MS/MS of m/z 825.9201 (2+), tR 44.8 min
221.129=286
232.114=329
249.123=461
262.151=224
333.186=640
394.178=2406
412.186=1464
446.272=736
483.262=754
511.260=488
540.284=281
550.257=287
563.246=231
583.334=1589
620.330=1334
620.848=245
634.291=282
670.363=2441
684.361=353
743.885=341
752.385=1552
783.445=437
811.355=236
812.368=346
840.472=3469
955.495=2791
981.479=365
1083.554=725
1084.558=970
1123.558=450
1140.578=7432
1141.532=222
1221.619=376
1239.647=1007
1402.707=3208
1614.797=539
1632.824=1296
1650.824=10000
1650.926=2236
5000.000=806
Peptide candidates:
#1 FTYVGQDGLSHIASR (prob. 99%)
PTMs: none; Molecular formula: C73H111N21O23; Calculated mass: 1649.8162 Da; Precursor error: +5.7 ppm; Intensity explained: 86%; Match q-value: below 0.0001
Labelled peaks: {"221.13": "a2", "249.12": "b2", "262.15": "y2", "333.19": "y3", "394.18": "b3-H2O", "412.19": "b3", "446.27": "y4", "483.26": "a4", "511.26": "b4", "550.26": "b5-H2O", "583.33": "y5", "620.33": "y12^2+", "670.36": "y6", "752.39": "y14^2+", "783.45": "y7", "811.36": "b7", "840.47": "y8", "955.50": "y9", "981.48": "b9", "1083.55": "y10", "1084.56": "y10 iso1", "1123.56": "y11-NH3", "1140.58": "y11", "1221.62": "y12-H2O", "1239.65": "y12", "1402.71": "y13", "1650.82": "prec"}

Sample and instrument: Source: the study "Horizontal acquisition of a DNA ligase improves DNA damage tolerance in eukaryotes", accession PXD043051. The sample was obtained from Adineta vaga. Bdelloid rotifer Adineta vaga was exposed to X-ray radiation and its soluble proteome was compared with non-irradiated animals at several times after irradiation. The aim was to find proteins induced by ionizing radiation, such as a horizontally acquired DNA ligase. Experimental condition: material: whole animal soluble protein extract. Digestion enzyme: trypsin. Source instrument: timsTOF Pro.